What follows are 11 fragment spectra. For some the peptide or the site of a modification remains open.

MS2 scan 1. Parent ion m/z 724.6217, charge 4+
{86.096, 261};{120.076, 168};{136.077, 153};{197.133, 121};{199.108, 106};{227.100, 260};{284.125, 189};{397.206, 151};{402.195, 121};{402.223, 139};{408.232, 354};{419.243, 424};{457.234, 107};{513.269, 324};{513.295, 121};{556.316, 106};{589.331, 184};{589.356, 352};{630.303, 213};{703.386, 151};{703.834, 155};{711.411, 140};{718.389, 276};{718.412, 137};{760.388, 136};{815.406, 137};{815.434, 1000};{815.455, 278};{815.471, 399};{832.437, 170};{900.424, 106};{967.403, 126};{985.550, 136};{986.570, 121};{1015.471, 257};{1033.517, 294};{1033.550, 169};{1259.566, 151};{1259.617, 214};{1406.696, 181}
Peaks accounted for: 419.243 -> y3 +PFR | 589.356 -> y5 +GI | 718.389 -> y6 +E | 815.434 -> y7 +P | 408.232 -> y7^2+ | 985.550 -> y9 +GL | 197.133 -> b2 +VP | 556.316 -> b5 +YPV | 703.386 -> b6 +F | 832.437 -> b7 +E | 1033.517 -> b9 +SN | 1259.617 -> b11 +PE | 1406.696 -> b12 +F | 402.223 -> y3-NH3 | 1015.471 -> b9-H2O | 284.125 -> int(PEG) | 86.096 -> Imm-L/I | 136.077 -> Imm-Y
Peptide matches:
* VPYPVFESNPEFLYVEGLPEGIPFR, 90%
Modifications: none | Calculated monoisotopic mass: 2894.4531 Da | Intensity explained: 56% | Residues the ladder does not order: V1-P2, Y3-V5, S8-N9, P10-E11, L13-E16, G17-L18, G21-I22, P23-R25

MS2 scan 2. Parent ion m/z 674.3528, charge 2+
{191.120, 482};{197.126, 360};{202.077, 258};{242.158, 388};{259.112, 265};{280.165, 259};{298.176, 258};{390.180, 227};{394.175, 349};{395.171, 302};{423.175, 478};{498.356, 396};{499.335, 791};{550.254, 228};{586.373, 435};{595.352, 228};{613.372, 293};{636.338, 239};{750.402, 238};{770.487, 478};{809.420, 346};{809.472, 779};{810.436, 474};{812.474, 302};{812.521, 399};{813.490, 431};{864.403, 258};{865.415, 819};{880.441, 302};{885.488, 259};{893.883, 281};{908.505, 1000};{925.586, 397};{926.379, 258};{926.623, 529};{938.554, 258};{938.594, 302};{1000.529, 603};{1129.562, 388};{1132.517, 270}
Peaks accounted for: 586.373 -> y5 | 770.487 -> y7 +AI | 1000.529 -> y9 +DD | 191.120 -> a2
Peptide matches:
* AFEDDAIQLVAR, 90%
Modifications: none | Calculated monoisotopic mass: 1346.6830 Da | Intensity explained: 13% | Residues the ladder does not order: A1-E3, A6-I7, Q8-R12

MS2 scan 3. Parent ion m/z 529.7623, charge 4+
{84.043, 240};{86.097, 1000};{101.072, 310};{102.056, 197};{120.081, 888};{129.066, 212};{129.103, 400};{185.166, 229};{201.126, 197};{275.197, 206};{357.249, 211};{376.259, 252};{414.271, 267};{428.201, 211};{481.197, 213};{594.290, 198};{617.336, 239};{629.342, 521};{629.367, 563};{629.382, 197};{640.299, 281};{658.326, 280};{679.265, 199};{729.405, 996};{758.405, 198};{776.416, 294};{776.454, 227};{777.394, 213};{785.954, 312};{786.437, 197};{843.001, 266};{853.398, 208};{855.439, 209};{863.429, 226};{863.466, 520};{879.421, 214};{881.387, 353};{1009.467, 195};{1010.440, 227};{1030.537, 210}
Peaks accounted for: 357.249 -> y3 +PLK | 414.271 -> y4 +G | 629.367 -> y6 +SQ | 776.416 -> y7 +F | 863.466 -> y8 +S | 129.066 -> b2 +GA | 1009.467 -> b10 | 129.103 -> y1-H2O | 758.405 -> y7-H2O | 101.072 -> a2 | 84.043 -> Imm-E-H2O | 86.097 -> Imm-L/I | 102.056 -> Imm-E | 120.081 -> Imm-F
Peptide matches:
* GAALDVHESEPFSFSQGPLK, 90%
Modifications: none | Calculated monoisotopic mass: 2115.0273 Da | Intensity explained: 44% | Residues the ladder does not order: G1-A2, A3-E10, P11-F12, S15-Q16, P18-K20

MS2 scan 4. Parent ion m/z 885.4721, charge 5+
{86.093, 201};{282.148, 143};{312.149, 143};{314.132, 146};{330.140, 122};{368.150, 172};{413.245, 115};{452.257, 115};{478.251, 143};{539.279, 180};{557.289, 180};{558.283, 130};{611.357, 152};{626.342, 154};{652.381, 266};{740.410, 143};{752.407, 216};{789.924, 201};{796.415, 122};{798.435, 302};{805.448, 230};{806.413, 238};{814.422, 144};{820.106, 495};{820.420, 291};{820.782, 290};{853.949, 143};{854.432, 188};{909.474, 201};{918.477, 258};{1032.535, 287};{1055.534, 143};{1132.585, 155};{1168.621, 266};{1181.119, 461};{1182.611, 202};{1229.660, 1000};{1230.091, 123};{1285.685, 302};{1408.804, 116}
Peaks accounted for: 789.924 -> y13^2+ | 853.949 -> y14^2+ +Q | 1032.535 -> y17^2+ +TQQ | 1132.585 -> y19^2+ +SL | 1181.119 -> y20^2+ +P | 1229.660 -> y21^2+ +P | 820.106 -> y21^3+ | 557.289 -> b5 | 798.435 -> b7 +LQ | 1182.611 -> b11 | 1285.685 -> y11-NH3 | 909.474 -> y15-NH3^2+ | 539.279 -> b5-H2O | 652.381 -> b6-H2O | 282.148 -> int(PPS)
Peptide matches:
* ELSVQLQPTDALLC[Carbamidomethyl]VANLPPSLTQQQFEELVRPFGSLER, 60%
* another sequence or form, 40%

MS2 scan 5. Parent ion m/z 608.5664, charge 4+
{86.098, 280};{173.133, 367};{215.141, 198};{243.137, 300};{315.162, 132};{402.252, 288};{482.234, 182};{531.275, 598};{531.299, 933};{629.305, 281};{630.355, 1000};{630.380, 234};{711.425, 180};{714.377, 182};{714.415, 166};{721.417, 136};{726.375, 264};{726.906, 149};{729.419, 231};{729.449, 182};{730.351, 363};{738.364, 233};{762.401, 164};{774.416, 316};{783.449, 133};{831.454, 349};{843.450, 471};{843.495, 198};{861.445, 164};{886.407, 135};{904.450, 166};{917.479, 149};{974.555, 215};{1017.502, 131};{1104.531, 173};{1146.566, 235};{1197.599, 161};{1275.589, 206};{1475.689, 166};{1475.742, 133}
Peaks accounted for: 402.252 -> y3 +QVR | 630.355 -> y5 +VE | 729.419 -> y6 +V | 315.162 -> b3 +SIN | 1104.531 -> b10 | 1475.689 -> b13 +LEE | 738.364 -> b13^2+ | 711.425 -> y6-H2O | 1197.599 -> y10-NH3 | 86.098 -> Imm-L/I
Peptide matches:
* SINDPEHPLTLEELNVVEQVR, 90%
Modifications: none | Calculated monoisotopic mass: 2430.2391 Da | Intensity explained: 27% | Residues the ladder does not order: S1-N3, D4-T10, L11-E13, L14-N15, V17-E18, Q19-R21

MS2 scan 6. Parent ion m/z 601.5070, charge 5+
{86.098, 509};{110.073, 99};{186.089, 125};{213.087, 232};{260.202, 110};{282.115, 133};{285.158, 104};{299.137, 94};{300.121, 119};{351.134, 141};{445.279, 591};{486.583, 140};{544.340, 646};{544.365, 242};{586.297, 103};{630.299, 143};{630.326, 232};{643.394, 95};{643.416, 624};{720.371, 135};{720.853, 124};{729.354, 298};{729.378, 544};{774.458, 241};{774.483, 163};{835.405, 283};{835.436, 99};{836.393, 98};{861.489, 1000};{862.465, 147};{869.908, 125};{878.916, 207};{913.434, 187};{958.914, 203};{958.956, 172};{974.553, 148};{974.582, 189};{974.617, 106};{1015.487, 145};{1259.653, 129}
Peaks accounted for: 445.279 -> y4 | 544.340 -> y5 +V | 643.416 -> y6 +V | 774.458 -> y7 +M | 861.489 -> y8 +S | 974.582 -> y9 +I | 630.299 -> b11^2+ | 729.354 -> b13^2+ +PT | 486.583 -> b13^3+ | 835.405 -> b15^2+ +PD | 878.916 -> b16^2+ +S | 958.914 -> b17^2+ +C[Carbamidomethyl] | 1015.487 -> b18^2+ +I | 720.853 -> b13-NH3^2+ | 869.908 -> b16-H2O^2+ | 186.089 -> int(GQ) | 213.087 -> int(PD) | 285.158 -> int(VGQ) | 300.121 -> int(PDS) | 86.098 -> Imm-L/I | 110.073 -> Imm-H
Peptide matches:
* IQHSITAQDHQPTPDSC[Carbamidomethyl]IISMVVGQLK, 90%
Modifications: carbamidomethylation on C17 | Calculated monoisotopic mass: 3002.4954 Da | Intensity explained: 67% | Residues the ladder does not order: I1-Q11, P12-T13, P14-D15, G24-K27

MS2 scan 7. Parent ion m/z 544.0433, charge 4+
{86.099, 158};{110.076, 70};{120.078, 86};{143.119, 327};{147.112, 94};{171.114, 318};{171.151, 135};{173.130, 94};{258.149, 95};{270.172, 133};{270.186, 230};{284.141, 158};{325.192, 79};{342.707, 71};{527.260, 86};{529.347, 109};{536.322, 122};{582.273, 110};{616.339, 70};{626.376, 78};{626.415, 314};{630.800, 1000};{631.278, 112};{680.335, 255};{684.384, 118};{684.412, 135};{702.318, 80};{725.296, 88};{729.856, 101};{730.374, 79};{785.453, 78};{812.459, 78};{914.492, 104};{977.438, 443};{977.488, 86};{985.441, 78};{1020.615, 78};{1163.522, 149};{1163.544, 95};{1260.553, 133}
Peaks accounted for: 147.112 -> y1 +K | 684.412 -> y7 | 342.707 -> y7^2+ | 785.453 -> y8 +T | 86.099 -> Imm-L/I | 120.078 -> Imm-F
Peptide matches:
* FLPGYVGGIQEGAVTPAGVVNK, 60%
* another sequence or form, 40%

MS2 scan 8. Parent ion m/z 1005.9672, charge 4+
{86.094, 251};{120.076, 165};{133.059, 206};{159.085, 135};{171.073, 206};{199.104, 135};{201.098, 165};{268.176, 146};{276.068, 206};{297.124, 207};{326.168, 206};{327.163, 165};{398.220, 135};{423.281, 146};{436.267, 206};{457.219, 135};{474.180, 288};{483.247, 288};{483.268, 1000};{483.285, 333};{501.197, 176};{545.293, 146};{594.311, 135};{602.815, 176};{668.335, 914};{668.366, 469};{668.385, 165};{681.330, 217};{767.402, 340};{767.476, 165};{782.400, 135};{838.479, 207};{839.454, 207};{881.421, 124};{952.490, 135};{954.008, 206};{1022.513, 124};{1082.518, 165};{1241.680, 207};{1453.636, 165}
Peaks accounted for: 483.268 -> y5 | 668.335 -> y7 +GQ | 767.402 -> y8 +V | 276.068 -> b2 +DC[Carbamidomethyl] | 1022.513 -> b10 | 594.311 -> y6-NH3 | 326.168 -> y7-NH3^2+ | 86.094 -> Imm-L/I
Peptide matches:
* DC[Carbamidomethyl]PTPAPGLLSLSC[Carbamidomethyl]MLEPLDLGGGDEDENEAVGQPGGPR, 60%
* another sequence or form, 40%

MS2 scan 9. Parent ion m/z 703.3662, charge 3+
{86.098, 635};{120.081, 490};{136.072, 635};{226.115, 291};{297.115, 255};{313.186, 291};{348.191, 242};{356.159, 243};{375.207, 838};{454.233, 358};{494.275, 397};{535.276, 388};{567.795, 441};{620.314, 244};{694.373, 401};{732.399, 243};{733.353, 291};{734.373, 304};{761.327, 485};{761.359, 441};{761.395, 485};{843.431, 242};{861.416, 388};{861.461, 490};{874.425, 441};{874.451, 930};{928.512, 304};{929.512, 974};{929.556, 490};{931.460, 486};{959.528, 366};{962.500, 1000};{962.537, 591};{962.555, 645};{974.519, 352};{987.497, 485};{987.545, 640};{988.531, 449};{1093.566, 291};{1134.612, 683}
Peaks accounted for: 375.207 -> y3 +PMK | 861.461 -> y9 | 974.519 -> y10 +L | 535.276 -> b4 | 761.359 -> b6 +PE | 874.451 -> b7 +I | 987.545 -> b8 +I | 494.275 -> b8^2+ | 1134.612 -> b9 +F | 567.795 -> b9^2+ | 843.431 -> y9-H2O | 694.373 -> b12-H2O^2+ | 86.098 -> Imm-L/I | 120.081 -> Imm-F
Peptide matches:
* RSQYPEIIFLGTGSAIPMK, 90%
Modifications: none | Calculated monoisotopic mass: 2107.1136 Da | Intensity explained: 40% | Residues the ladder does not order: R1-Y4, P5-E6, G11-I16, P17-K19

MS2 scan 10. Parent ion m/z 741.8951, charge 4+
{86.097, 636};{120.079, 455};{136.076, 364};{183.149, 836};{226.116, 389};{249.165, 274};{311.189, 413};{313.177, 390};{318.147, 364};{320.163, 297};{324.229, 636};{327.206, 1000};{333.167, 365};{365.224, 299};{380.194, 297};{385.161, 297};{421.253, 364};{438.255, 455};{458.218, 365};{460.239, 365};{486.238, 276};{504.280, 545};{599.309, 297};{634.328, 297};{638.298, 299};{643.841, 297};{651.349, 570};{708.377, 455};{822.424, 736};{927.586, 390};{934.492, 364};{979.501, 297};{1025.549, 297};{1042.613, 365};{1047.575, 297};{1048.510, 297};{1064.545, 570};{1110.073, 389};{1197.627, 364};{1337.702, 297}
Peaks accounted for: 504.280 -> y5 | 651.349 -> y6 +F | 708.377 -> y7 +G | 822.424 -> y8 +N | 1064.545 -> y10 +LE | 634.328 -> y17^3+ | 327.206 -> b3 +VLN | 318.147 -> int(PYG) | 324.229 -> int(PLL) | 380.194 -> int(IEH) | 486.238 -> int(PYGPA) | 86.097 -> Imm-L/I | 120.079 -> Imm-F | 136.076 -> Imm-Y
Peptide matches:
* VLNPLLPYGPALIEHC[Carbamidomethyl]LLENGFSGNVK, 90%
Modifications: carbamidomethylation on C16 | Calculated monoisotopic mass: 2963.5579 Da | Intensity explained: 43% | Residues the ladder does not order: V1-N3, P4-P10, A11-L17, L18-E19, S23-K27

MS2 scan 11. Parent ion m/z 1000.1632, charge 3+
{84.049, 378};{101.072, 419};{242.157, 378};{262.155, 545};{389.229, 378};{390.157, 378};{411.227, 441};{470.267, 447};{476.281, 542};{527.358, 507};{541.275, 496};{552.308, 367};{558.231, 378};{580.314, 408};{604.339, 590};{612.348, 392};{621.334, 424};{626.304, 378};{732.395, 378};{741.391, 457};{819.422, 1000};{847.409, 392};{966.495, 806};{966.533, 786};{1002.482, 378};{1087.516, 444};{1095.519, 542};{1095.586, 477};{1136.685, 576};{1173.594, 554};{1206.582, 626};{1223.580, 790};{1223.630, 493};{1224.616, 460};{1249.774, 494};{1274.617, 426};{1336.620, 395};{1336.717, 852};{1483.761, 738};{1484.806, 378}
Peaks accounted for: 262.155 -> y2 +SR | 476.281 -> y4 +TI | 604.339 -> y5 +Q | 732.395 -> y6 +Q | 819.422 -> y7 +S | 966.495 -> y8 +F | 1223.580 -> y10 +QE | 1483.761 -> y12 +FL | 390.157 -> b4 | 847.409 -> b8 | 1274.617 -> b13 | 1206.582 -> y10-NH3 | 558.231 -> b5-H2O | 101.072 -> Imm-Q
Peptide matches:
* SSQSWSLAADAGLLQFLQEFSQQTISR, 90%
Modifications: none | Calculated monoisotopic mass: 2997.4832 Da | Intensity explained: 39% | Residues the ladder does not order: S1-S4, W5-A8, A9-L13, L14-Q15, F16-L17, Q18-E19, T24-I25, S26-R27

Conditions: The sample was sourced from Homo sapiens. For digestion, trypsin was used. Acquisition instrument: TripleTOF 5600.